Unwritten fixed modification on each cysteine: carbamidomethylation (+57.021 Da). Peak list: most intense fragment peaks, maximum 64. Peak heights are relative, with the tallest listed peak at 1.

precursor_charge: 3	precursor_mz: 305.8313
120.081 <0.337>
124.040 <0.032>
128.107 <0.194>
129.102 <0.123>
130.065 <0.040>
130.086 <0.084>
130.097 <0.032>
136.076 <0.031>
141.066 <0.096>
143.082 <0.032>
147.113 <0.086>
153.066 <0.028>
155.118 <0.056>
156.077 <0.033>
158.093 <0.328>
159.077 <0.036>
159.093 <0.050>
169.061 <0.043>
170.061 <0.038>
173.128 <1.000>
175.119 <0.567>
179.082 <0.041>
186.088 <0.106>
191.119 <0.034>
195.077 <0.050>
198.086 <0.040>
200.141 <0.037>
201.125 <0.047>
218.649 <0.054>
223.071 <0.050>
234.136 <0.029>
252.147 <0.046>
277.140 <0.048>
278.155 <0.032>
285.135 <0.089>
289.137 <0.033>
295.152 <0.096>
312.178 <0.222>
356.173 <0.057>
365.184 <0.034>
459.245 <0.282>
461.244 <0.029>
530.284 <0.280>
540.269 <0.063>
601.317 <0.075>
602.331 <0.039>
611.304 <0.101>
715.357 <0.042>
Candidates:
#1 SINAAFHR, probability 99%
Chemical formula: C40H62N14O11
Monoisotopic mass: 914.4722 Da
Precursor mass error: -0.2 ppm
Explained intensity: 67%
Bonds covered: 6 of 7
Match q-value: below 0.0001
From protein: Biosynthetic arginine decarboxylase (speA, B4F1A4)
Precursor neutral mass: 914.472 Da
Order taken from the database: S1-I2
Ion assignments:
mz,ion
120.081,Imm-F
143.082,internal-AA
158.093,y1-NH3
173.128,a2
175.119,y1
186.088,internal-NA
201.125,b2
285.135,internal-FH
295.152,y2-NH3
312.178,y2
356.173,internal-AFH
459.245,y3
530.284,y4
601.317,y5
715.357,y6

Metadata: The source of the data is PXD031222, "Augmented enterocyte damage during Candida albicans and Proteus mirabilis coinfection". The study covers Candida albicans and Proteus mirabilis HI4320. Peptides were produced with trypsin as the protease. Instrument used: Q Exactive HF.